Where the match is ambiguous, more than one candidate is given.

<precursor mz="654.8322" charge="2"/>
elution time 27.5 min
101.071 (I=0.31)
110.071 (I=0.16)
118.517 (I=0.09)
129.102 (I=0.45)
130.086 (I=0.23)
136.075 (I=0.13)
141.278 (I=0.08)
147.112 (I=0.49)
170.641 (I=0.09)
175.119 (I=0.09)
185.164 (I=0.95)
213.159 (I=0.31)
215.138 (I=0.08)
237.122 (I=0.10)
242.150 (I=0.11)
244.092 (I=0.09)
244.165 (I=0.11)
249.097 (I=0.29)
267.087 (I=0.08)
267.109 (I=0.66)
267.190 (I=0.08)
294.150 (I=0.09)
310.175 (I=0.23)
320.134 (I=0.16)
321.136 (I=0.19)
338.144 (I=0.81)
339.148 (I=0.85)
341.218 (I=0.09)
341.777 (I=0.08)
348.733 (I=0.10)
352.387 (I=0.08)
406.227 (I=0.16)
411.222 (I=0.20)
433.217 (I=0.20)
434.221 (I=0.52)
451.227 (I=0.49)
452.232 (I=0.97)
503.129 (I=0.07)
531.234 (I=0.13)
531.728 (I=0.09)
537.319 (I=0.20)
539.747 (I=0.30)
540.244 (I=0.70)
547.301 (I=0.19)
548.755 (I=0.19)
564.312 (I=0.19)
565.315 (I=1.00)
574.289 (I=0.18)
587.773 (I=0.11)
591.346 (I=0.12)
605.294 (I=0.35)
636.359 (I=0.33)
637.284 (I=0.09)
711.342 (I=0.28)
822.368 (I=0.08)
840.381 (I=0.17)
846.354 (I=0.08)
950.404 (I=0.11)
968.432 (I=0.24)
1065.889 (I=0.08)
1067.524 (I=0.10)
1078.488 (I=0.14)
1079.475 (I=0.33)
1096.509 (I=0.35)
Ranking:
* VIQQEHYTYK, high
Molecular formula: C60H89N15O18
Calculated monoisotopic mass: 1307.6510 Da
Precursor error: -0.9 ppm
Backbone bonds with an ion: 9 of 9
From protein: Eukaryotic translation initiation factor 3 subunit E (AXG93_3960s1480, A0A176VI58)
Protein positions: 274-283
Precursor neutral mass: 1307.650 Da
Order not shown by the fragments: none
Identified fragments:
y1	147.112
y2	310.175
y3	411.222
y4	574.289
y5	711.342
y6	840.381
y7	968.432
y8	1096.509
y8(2+)	548.755
y9(2+)	605.294
b2	213.159
b3	341.218
y1-H2O	129.102
y1-NH3	130.086
y6-H2O	822.368
y8-H2O	1078.488
y8-NH3	1079.475
y8-H2O(2+)	539.747
y8-NH3(2+)	540.244
a2	185.164
imm Q	101.071
imm H	110.071
imm Y	136.075

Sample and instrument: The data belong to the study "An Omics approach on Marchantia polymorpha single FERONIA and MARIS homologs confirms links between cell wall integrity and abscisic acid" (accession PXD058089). Derived from Marchantia polymorpha. Conditions of this sample: run type: fraction series; material: thallus with rhizoids; pooled conditions: Tak-1, Tak-2, Mpfer-1, Mpmri-1; extract: strong cation exchange fractionation; fraction: SCX fraction 7. The digesting enzyme was trypsin. Spectra from Q Exactive Plus, fragmentation method HCD.